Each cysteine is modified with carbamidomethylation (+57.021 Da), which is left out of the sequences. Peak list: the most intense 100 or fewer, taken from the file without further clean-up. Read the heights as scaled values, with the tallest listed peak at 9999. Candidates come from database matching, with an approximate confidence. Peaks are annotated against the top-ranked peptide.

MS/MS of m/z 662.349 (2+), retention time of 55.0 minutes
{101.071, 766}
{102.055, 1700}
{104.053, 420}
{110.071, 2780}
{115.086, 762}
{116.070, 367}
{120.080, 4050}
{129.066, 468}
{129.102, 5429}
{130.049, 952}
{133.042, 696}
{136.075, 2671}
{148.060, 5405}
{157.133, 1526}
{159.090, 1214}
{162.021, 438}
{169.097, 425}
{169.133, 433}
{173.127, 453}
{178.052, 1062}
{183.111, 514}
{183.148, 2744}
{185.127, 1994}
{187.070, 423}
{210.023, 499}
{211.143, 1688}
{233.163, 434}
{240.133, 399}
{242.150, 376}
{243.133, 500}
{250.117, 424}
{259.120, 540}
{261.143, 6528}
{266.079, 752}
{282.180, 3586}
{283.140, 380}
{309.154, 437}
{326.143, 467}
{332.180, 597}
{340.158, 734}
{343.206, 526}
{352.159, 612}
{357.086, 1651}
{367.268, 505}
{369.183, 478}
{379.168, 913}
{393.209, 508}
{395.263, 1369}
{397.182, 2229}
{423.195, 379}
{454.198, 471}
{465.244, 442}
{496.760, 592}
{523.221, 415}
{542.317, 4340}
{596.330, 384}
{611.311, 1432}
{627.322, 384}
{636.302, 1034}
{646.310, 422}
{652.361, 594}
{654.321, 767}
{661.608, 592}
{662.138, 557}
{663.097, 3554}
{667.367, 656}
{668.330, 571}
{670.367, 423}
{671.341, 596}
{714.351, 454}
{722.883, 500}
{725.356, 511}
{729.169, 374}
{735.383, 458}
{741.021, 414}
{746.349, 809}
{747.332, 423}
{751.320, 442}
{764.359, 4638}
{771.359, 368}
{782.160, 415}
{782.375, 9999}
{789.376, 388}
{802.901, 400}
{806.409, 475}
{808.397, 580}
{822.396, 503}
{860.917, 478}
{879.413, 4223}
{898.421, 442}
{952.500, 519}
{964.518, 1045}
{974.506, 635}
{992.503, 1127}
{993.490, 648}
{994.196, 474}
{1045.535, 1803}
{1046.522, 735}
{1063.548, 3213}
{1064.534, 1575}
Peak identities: 148.060: y1 | 261.143: y2 | 332.180: y3 | 542.317: y5 | 670.367: y6 | 326.143: b5 | 397.182: b6 | 454.198: b7 | 654.321: b9 | 782.375: b10 | 879.413: b11 | 992.503: b12 | 1063.548: b13 | 130.049: y1-H2O | 243.133: y2-H2O | 652.361: y6-H2O | 379.168: b6-H2O | 523.221: b8-H2O | 636.302: b9-H2O | 764.359: b10-H2O | 974.506: b12-H2O | 1045.535: b13-H2O | 1046.522: b13-NH3 | 369.183: a6 | 964.518: a12 | 129.066: internal GA | 157.133: internal LA-CO | 183.148: internal PL-CO | 185.127: internal LA | 211.143: internal PL | 242.150: internal LQ | 282.180: internal PLA | 283.140: internal GPGA | 395.263: internal PLAL | 101.071: imm(Q) | 102.055: imm(E)
Proposed peptides:
#1 GGGPGAGSLQPLALE [almost certain, 99%]
PTMs: none
Calculated mass: 1322.6830 Da
Bonds covered: 9 of 14
Taxon: Homo sapiens
Residues the ladder does not order: G1-G5, S8-L9

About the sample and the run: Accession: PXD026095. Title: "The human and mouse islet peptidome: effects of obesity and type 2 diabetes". Species in the dataset: Homo sapiens and Mus musculus. Digestion: none; peptides measured without protease treatment. MS/MS acquired on Q Exactive.